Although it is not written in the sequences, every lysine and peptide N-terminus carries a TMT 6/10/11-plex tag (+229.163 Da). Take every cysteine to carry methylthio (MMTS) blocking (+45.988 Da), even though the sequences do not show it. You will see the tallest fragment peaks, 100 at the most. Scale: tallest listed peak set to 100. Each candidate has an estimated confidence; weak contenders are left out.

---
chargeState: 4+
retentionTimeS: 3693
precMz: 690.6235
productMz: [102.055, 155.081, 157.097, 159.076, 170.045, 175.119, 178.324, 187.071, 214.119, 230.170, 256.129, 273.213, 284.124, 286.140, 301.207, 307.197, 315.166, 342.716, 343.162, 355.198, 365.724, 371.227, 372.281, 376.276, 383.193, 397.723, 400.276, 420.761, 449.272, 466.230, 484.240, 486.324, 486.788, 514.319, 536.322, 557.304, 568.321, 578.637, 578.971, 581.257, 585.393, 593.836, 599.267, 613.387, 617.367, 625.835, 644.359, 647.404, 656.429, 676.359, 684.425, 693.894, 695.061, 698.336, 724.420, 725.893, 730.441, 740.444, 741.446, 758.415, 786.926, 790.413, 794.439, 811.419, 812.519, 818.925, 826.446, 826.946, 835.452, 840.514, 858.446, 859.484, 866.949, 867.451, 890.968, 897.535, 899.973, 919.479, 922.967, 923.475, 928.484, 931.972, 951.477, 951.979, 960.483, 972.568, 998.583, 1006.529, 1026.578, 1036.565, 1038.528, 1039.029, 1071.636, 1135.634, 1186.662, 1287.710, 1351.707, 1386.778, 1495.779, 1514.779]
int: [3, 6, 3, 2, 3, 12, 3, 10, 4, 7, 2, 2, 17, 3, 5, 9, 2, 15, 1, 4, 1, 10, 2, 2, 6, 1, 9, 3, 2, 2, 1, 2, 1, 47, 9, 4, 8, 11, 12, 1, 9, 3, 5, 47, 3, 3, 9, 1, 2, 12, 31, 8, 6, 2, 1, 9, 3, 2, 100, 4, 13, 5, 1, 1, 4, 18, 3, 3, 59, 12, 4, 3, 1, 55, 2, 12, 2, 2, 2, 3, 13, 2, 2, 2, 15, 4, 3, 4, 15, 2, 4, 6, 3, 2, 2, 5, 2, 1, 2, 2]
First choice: AVNVAGVGEPGEVTDVIEM(ox)KDR
Estimated confidence: 99%
Other contenders: n/a
Calculated mass: 2758.4577 Da | Intensity explained: 89% | Backbone bonds with an ion: 20 of 21 | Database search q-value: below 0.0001 | From protein: Titin (Ttn, A2ASS6) | Residues: 18286-18307 | Protein's organism: Mus musculus | Neutral mass: 2758.465 Da | Order not shown by the fragments: K20-D21
Assignments: {"b6": 741.446, "y13-CH4SO^2": 835.452, "y13^2": 867.451, "b4": 613.387, "b3": 514.319, "b5": 684.425, "y12^2": 818.925, "internal-GEP": 284.124, "y15^2": 960.483, "b9": 1026.578, "y12-CH4SO^2": 786.926, "y15-CH4SO^2": 928.484, "y13^3 M+1": 578.971, "b7": 840.514, "y1": 175.119, "y9^2": 676.359, "b8": 897.535, "y13^3": 578.637, "internal-GE": 187.071, "y7-CH4SO^2": 536.322, "a4": 585.393, "b2": 400.276, "y9-CH4SO^2": 644.359, "y10^2": 725.893, "y7^2": 568.321, "y10-CH4SO^2": 693.894, "tag ion": 230.170, "internal-PG": 155.081, "internal-VGEP": 383.193, "y17^2 M+1": 1039.029, "y11^2": 790.413, "b1": 301.207, "y9-CH4SO": 1287.710, "internal-PGEVTD": 599.267, "y6-CH4SO": 972.568, "internal-VN": 214.119, "y11-CH4SO^2": 758.415, "y17^2": 1038.528, "a7": 812.519, "y13-H2O^2": 858.446, "y17-CH4SO^2": 1006.529, "internal-GV": 157.097, "a9": 998.583, "y8^2": 625.835, "internal-VGE": 286.140, "y7-CH4SO": 1071.636, "y4-CH4SO": 730.441, "imm(E)": 102.055, "y5-CH4SO": 859.484, "y5": 923.475, "y8-CH4SO^2": 593.836, "a1": 273.213, "y14^2": 931.972, "y8-CH4SO": 1186.662, "y14-H2O^2": 922.967, "y15-H2O^2 M+1": 951.979, "y14-CH4SO^2": 899.973, "a2": 372.281, "internal-GE-CO": 159.076, "a5": 656.429, "y9": 1351.707, "y6": 1036.565, "a3": 486.324, "y7": 1135.634, "y15-H2O^2": 951.477, "internal-GVGE": 343.162, "y4": 794.439, "b6-NH3": 724.420, "internal-PGEVT": 484.240, "y10-CH4SO": 1386.778, "y4-CH4SO^2": 365.724, "y4^2": 397.723, "y3": 647.404}

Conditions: Organism of origin: Mus musculus. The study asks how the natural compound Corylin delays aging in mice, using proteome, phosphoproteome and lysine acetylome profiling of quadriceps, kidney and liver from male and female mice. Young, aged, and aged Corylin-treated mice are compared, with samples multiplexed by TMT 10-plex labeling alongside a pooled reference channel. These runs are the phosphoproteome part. Experimental condition: strain: C57BL/6J; material: quadriceps muscle; extract: TiO2 phosphopeptide enrichment (acetyl-lysine flow-through); sex: male; mixed groups: young, aged, aged + Corylin, pooled reference. Proteins were proteolysed with trypsin. The instrument used was Orbitrap Fusion Lumos.